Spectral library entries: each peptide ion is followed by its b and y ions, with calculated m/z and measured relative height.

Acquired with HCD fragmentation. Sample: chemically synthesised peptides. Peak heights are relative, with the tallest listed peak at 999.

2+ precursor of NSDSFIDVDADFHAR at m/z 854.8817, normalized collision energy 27
mass=175.119;height=80 <y1>
mass=202.082;height=150 <b2>
mass=246.156;height=90 <y2>
mass=317.109;height=100 <b3>
mass=383.215;height=90 <y3>
mass=404.141;height=150 <b4>
mass=530.283;height=160 <y4>
mass=551.210;height=190 <b5>
mass=579.781;height=40 <y10^2>
mass=645.310;height=80 <y5>
mass=653.315;height=50 <y11^2>
mass=664.294;height=130 <b6>
mass=696.831;height=100 <y12^2>
mass=716.347;height=220 <y6>
mass=754.344;height=100 <y13^2>
mass=779.321;height=110 <b7>
mass=797.860;height=60 <y14^2>
mass=831.374;height=440 <y7>
mass=878.389;height=40 <b8>
mass=930.443;height=360 <y8>
mass=1045.470;height=999 <y9>
mass=1158.554;height=679 <y10>
mass=1305.622;height=170 <y11>
mass=1392.654;height=120 <y12>
mass=1507.681;height=60 <y13>

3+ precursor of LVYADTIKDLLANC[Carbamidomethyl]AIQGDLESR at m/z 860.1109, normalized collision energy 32
mass=175.119;height=139 <y1>
mass=213.160;height=430 <b2>
mass=262.151;height=314 <y2>
mass=376.223;height=128 <b3>
mass=391.194;height=151 <y3>
mass=447.260;height=46 <b4>
mass=504.278;height=383 <y4>
mass=562.287;height=35 <b5>
mass=574.772;height=35 <y10^2>
mass=619.305;height=151 <y5>
mass=663.335;height=58 <b6>
mass=676.326;height=941 <y6>
mass=776.419;height=81 <b7>
mass=795.913;height=58 <b14^2>
mass=804.385;height=999 <y7>
mass=901.957;height=46 <y16^2>
mass=917.469;height=651 <y8>
mass=988.506;height=407 <y9>
mass=1009.023;height=35 <y18^2>
mass=1019.541;height=151 <b9>
mass=1132.625;height=174 <b10>
mass=1148.536;height=186 <y10>
mass=1183.586;height=139 <y21^2>
mass=1262.579;height=221 <y11>
mass=1333.616;height=221 <y12>
mass=1446.701;height=35 <y13>
mass=1674.812;height=81 <y15>

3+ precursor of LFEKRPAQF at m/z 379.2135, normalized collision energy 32
mass=166.086;height=999 <y1>
mass=261.160;height=270 <b2>
mass=294.145;height=20 <y2>
mass=337.703;height=70 <b5^2>
mass=373.719;height=689 <y6^2>
mass=390.202;height=30 <b3>
mass=421.748;height=110 <b7^2>
mass=438.240;height=80 <y7^2>
mass=462.235;height=40 <y4>
mass=511.775;height=100 <y8^2>
mass=618.336;height=60 <y5>
mass=674.398;height=60 <b5>
mass=746.431;height=240 <y6>
mass=842.488;height=40 <b7>
mass=875.473;height=80 <y7>

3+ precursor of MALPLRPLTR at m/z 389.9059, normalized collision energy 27
mass=175.119;height=60 <y1>
mass=203.085;height=150 <b2>
mass=316.169;height=20 <b3>
mass=378.248;height=30 <y6^2>
mass=426.774;height=779 <y7^2>
mass=483.316;height=589 <y8^2>
mass=486.303;height=60 <y4>
mass=518.835;height=999 <y9^2>